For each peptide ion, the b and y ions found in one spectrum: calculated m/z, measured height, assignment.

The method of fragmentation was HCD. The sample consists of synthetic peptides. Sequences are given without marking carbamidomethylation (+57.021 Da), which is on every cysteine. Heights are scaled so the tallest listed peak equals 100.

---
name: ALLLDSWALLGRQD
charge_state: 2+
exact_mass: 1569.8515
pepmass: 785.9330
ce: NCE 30
peaks:
  185.128: 51  # b2
  262.103: 3  # y2
  298.213: 86  # b3
  411.297: 8  # b4
  418.204: 12  # y3
  475.226: 100  # y4
  526.324: 8  # b5
  588.310: 56  # y5
  613.356: 5  # b6
  701.394: 62  # y6
  772.431: 71  # y7
  799.435: 6  # b7
  870.472: 11  # b8
  958.510: 37  # y8
  983.556: 5  # b9
  1045.542: 51  # y9
  1160.569: 82  # y10
  1273.654: 40  # y11
  1309.763: 11  # b12
  1386.738: 17  # y12

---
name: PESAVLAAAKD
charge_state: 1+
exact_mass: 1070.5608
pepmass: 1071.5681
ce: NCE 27
peaks:
  385.172: 43  # b4
  475.251: 43  # y5
  484.240: 63  # b5
  588.335: 57  # y6
  597.324: 64  # b6
  668.361: 78  # b7
  687.404: 23  # y7
  739.398: 100  # b8
  810.436: 86  # b9
  845.473: 31  # y9
  938.531: 43  # b10

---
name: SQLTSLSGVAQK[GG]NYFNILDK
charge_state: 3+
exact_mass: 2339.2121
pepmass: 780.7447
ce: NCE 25
peaks:
  147.113: 3  # y1
  216.098: 99  # b2
  262.140: 8  # y2
  329.182: 25  # b3
  375.224: 9  # y3
  430.230: 11  # b4
  602.351: 6  # y5
  630.346: 3  # b6
  634.835: 4  # y9^2
  698.865: 5  # y10^2
  717.378: 4  # b7
  734.383: 10  # y11^2
  749.419: 11  # y6
  783.917: 4  # y12^2
  812.428: 18  # y13^2
  855.944: 35  # y14^2
  912.483: 29  # y7
  956.002: 49  # y16^2
  1006.526: 89  # y17^2
  1026.526: 14  # y8
  1063.068: 100  # y18^2
  1268.663: 6  # y9
  1396.722: 4  # y10
  1467.759: 5  # y11

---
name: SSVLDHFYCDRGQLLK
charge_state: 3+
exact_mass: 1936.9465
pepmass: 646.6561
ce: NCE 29
peaks:
  147.113: 39  # y1
  175.071: 23  # b2
  187.144: 3  # y3^2
  260.197: 14  # y2
  274.140: 27  # b3
  357.735: 7  # y6^2
  373.281: 4  # y3
  387.224: 2  # b4
  495.263: 3  # y8^2
  502.251: 3  # b5
  576.795: 13  # y9^2
  639.310: 8  # b6
  650.329: 29  # y10^2
  690.804: 3  # b11^2
  714.462: 5  # y6
  718.859: 90  # y11^2
  776.372: 96  # y12^2
  783.344: 62  # b13^2
  786.378: 7  # b7
  832.914: 100  # y13^2
  839.886: 67  # b14^2
  882.448: 49  # y14^2
  896.428: 38  # b15^2
  925.965: 6  # y15^2
  949.441: 3  # b8
  989.520: 6  # y8
  1152.583: 11  # y9
  1299.651: 9  # y10

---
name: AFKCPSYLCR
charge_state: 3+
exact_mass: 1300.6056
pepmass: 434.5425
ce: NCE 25
peaks:
  175.119: 7  # y1
  219.113: 16  # b2
  224.620: 10  # y3^2
  254.123: 2  # b4^2
  302.649: 4  # b5^2
  306.152: 8  # y4^2
  335.150: 44  # y2
  346.165: 14  # b6^2
  347.208: 3  # b3
  398.195: 9  # y6^2
  427.697: 2  # b7^2
  448.234: 100  # y3
  478.210: 19  # y7^2
  507.238: 22  # b4
  542.257: 91  # y8^2
  611.297: 89  # y4
  615.792: 40  # y9^2
  691.323: 12  # b6
  698.329: 17  # y5
  795.382: 60  # y6
  854.387: 6  # b7
  955.412: 24  # y7

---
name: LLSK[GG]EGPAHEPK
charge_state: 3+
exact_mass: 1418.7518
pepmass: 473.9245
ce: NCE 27
peaks:
  147.113: 2  # y1
  227.175: 13  # b2
  244.166: 21  # y2
  339.682: 3  # y6^2
  368.193: 5  # y7^2
  373.208: 3  # y3
  510.267: 4  # y4
  553.783: 7  # y9^2
  581.304: 2  # y5
  588.804: 7  # b10^2
  597.299: 100  # y10^2
  653.841: 36  # y11^2
  678.357: 4  # y6
  685.388: 1  # b5
  735.378: 10  # y7
  742.409: 1  # b6
  864.421: 11  # y8